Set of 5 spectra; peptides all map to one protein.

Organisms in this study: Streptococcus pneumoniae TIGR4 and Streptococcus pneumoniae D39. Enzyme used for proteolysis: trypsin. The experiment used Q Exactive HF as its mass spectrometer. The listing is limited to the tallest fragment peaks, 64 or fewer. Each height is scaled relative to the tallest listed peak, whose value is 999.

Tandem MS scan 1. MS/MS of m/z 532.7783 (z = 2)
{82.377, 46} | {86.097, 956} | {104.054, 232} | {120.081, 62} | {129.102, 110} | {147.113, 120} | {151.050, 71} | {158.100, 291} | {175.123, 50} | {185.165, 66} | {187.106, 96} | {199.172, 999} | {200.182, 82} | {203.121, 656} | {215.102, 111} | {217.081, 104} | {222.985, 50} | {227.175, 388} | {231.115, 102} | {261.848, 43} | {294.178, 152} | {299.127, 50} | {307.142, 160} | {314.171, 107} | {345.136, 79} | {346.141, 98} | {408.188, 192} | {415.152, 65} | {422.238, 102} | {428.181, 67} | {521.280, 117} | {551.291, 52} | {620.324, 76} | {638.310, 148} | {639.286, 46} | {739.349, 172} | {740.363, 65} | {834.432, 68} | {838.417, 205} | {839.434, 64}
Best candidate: MVDVVLTC[+57.0215]K
Est. probability: 99%
Runners-up: none
Peak identities: 86.097 is imm(L/I), 104.054 is imm(M), 129.102 is y1-H2O, 147.113 is y1, 187.106 is internal-VD-CO, 203.121 is a2, 215.102 is internal-VD, 231.115 is b2, 307.142 is y2, 314.171 is internal-VDV, 346.141 is b3, 408.188 is y3, 521.280 is y4, 834.432 is y7

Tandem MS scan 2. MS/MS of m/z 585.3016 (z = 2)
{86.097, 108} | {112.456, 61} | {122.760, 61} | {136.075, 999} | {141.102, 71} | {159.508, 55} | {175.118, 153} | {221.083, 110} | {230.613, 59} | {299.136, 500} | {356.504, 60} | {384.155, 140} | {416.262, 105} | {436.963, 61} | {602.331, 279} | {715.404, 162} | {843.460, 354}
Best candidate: YYGAIGELQR
Est. probability: 99%
Runners-up: none
Peak identities: 86.097 is imm(L/I), 136.075 is imm(Y), 175.118 is y1, 299.136 is a2, 384.155 is b3, 416.262 is y3, 602.331 is y5, 715.404 is y6, 843.460 is y8

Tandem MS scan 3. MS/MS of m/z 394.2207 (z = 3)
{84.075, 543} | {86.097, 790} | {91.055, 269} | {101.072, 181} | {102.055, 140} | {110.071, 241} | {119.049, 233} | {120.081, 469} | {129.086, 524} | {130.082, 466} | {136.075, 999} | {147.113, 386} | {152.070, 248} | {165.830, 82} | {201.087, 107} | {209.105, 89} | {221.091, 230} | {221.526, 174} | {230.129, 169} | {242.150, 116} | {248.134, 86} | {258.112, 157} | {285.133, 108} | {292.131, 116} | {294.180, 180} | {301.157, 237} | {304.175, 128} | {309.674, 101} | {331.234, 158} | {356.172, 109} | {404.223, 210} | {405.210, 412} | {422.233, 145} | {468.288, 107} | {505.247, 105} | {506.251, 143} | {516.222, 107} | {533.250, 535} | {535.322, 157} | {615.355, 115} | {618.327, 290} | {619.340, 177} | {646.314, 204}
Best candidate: FRDNLIQFK
Est. probability: 99%
Runners-up: none
Peak identities: 86.097 is imm(L/I), 101.072 is imm(Q), 120.081 is imm(F), 147.113 is y1, 294.180 is y2, 304.175 is b2, 405.210 is y3-NH3, 422.233 is y3, 505.247 is a4, 516.222 is b4-NH3, 533.250 is b4, 535.322 is y4

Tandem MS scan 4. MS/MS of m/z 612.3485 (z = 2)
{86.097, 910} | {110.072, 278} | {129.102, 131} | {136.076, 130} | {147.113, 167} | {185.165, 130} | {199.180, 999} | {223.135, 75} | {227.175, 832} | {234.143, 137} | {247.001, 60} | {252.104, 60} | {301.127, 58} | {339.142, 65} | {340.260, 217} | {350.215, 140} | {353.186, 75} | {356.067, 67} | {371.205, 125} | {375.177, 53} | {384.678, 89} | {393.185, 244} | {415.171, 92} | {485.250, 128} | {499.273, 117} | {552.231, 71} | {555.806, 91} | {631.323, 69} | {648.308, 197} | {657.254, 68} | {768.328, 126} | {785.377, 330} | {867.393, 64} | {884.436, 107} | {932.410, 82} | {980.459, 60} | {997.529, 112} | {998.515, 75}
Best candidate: IILVHYNHSK
Est. probability: 99%
Runners-up: none
Peak identities: 86.097 is imm(L/I), 110.072 is imm(H), 129.102 is y1-H2O, 136.076 is imm(Y), 147.113 is y1, 199.180 is a2, 227.175 is b2, 234.143 is y2, 301.127 is internal-HY, 339.142 is internal-NHS, 340.260 is b3, 353.186 is y3-H2O, 371.205 is y3, 384.678 is y6-NH3²⁺, 393.185 is y6²⁺, 415.171 is internal-HYN, 485.250 is y4, 499.273 is y8²⁺, 552.231 is internal-HYNH, 555.806 is y9²⁺, 648.308 is y5, 768.328 is y6-NH3, 785.377 is y6, 884.436 is y7, 997.529 is y8

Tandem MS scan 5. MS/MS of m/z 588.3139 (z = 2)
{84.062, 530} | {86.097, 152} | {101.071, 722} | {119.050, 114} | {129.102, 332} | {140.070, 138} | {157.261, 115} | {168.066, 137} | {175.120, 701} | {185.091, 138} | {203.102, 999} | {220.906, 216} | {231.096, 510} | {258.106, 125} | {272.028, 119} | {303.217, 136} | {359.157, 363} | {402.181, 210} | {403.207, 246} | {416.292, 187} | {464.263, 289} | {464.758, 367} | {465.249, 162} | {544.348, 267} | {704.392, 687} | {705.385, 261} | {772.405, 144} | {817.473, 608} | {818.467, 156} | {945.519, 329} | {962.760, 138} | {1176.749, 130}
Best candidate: TEQLC[+57.0215]QLKR
Est. probability: 99%
Runners-up: none
Peak identities: 86.097 is imm(L/I), 101.071 is imm(Q), 175.120 is y1, 203.102 is a2, 231.096 is b2, 303.217 is y2, 359.157 is b3, 402.181 is internal-QLC[+57.0215], 416.292 is y3, 464.758 is y7-NH3²⁺, 544.348 is y4, 704.392 is y5, 817.473 is y6, 945.519 is y7

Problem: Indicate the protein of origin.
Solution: Polysaccharide pyruvyl transferase domain-containing protein (SP_0355, A0A0H2UNJ0, Streptococcus pneumoniae).

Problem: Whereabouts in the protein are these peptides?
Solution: FRDNLIQFK (84-92), TEQLCQLKR (174-182), IILVHYNHSK (189-198), MVDVVLTCK (264-272), YYGAIGELQR (299-308).

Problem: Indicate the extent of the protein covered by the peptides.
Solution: The sequence coverage is 47 of 360 residues, equal to 13%.